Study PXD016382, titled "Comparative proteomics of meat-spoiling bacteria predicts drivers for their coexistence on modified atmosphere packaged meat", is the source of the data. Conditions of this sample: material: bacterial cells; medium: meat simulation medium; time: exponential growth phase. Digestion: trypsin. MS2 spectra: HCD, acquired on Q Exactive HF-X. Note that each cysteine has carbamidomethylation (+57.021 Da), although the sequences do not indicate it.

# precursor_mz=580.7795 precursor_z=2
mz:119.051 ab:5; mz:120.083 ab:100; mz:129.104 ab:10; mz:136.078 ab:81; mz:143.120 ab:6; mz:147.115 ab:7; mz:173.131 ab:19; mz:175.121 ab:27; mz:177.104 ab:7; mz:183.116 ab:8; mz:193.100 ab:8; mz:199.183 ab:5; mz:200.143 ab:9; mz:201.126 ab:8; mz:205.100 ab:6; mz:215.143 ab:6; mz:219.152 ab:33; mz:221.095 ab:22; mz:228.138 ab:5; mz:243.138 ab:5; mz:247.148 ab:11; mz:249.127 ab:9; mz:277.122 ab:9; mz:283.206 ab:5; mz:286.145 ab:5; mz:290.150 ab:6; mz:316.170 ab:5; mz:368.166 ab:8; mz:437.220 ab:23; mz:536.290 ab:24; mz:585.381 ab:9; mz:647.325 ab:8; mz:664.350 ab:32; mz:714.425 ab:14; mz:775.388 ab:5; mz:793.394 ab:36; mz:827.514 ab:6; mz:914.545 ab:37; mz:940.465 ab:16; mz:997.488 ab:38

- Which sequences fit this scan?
  YGFEQVFDR (almost certain)

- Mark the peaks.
  120.08 = Imm-F, 136.08 = Imm-Y, 175.12 = y1, 177.10 = int GF-CO, 193.10 = a2, 200.14 = int QV-CO, 205.10 = int GF, 221.10 = b2, 228.14 = int QV, 249.13 = int FE-CO, 277.12 = int FE, 290.15 = y2, 368.17 = b3, 437.22 = y3, 536.29 = y4, 647.33 = y5-NH3, 664.35 = y5, 775.39 = y6-H2O, 793.39 = y6, 940.47 = y7, 997.49 = y8
Likely also present: FVSIETPIVR [z=2] - 247.15 = b2, 585.38 = y5, 714.43 = y6, 827.51 = y7, 914.55 = y8